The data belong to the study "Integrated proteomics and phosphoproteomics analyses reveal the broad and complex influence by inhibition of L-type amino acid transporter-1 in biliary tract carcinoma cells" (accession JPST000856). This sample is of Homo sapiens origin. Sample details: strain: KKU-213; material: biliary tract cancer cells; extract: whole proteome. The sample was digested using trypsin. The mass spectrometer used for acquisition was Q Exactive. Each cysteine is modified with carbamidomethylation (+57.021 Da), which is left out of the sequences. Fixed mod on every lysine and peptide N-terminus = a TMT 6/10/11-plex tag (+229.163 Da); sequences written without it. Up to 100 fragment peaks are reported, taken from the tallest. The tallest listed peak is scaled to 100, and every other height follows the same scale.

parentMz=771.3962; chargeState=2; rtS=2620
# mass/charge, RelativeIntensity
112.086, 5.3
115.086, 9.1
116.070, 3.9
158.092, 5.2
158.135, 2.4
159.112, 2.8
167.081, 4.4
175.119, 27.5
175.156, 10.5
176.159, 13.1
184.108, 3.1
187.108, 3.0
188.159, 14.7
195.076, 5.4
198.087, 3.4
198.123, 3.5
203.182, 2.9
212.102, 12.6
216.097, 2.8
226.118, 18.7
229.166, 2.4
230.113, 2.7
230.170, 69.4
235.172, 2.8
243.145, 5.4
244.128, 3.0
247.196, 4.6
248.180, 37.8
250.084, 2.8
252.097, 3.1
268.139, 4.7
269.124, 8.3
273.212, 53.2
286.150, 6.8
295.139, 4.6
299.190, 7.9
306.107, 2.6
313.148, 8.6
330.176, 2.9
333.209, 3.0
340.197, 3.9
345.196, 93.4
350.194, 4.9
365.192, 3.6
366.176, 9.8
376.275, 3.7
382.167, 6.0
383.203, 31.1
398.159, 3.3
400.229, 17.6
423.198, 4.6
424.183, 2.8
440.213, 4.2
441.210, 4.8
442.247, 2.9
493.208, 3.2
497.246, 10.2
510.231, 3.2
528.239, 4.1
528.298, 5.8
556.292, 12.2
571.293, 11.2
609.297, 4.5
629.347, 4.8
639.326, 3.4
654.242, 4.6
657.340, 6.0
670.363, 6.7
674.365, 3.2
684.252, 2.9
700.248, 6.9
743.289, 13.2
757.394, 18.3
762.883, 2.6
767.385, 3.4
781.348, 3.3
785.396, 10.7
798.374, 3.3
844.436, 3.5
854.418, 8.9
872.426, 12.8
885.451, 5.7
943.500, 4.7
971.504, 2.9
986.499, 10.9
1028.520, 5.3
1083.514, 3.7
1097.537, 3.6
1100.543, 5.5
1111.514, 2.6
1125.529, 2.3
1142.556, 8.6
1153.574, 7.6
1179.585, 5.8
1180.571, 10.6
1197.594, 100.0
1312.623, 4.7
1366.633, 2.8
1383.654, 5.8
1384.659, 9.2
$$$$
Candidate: DPNTQSVGNPQR
Estimated confidence: very high
Modified residues: only the fixed ones | Molecular formula: C60[13C]4H105N20[15N]O23 | Theoretical neutral mass: 1540.7797 Da | Precursor neutral mass: 1540.778 Da | Order not shown by the fragments: P10-Q11
Labelled peaks:
  175.119 y1
  400.229 y3
  571.293 y5
  670.363 y6
  757.394 y7
  885.451 y8
  986.499 y9
  1100.543 y10
  1197.594 y11
  345.196 b1
  442.247 b2
  556.292 b3
  657.340 b4
  785.396 b5
  872.426 b6
  971.504 b7
  1028.520 b8
  1142.556 b9
  158.092 y1-NH3
  286.150 y2-NH3
  383.203 y3-NH3
  497.246 y4-NH3
  1083.514 y10-NH3
  1179.585 y11-H2O
  1180.571 y11-NH3
  639.326 b4-H2O
  767.385 b5-H2O
  854.418 b6-H2O
  1125.529 b9-NH3
  528.298 a3
  629.347 a4
  844.436 a6
  943.500 a7
  762.883 p-NH3++
  159.112 internal SV-CO
  184.108 internal PN-CO
  187.108 internal SV
  198.087 internal NT-H2O
  198.123 internal PQ-CO
  212.102 internal PN
  216.097 internal NT
  226.118 internal PQ
  230.113 internal TQ
  244.128 internal SVG
  269.124 internal GNP
  295.139 internal PNT-H2O
  313.148 internal PNT
  441.210 internal PNTQ
  528.239 internal PNTQS
  112.086 Imm-R-NH3
  230.170 whole tag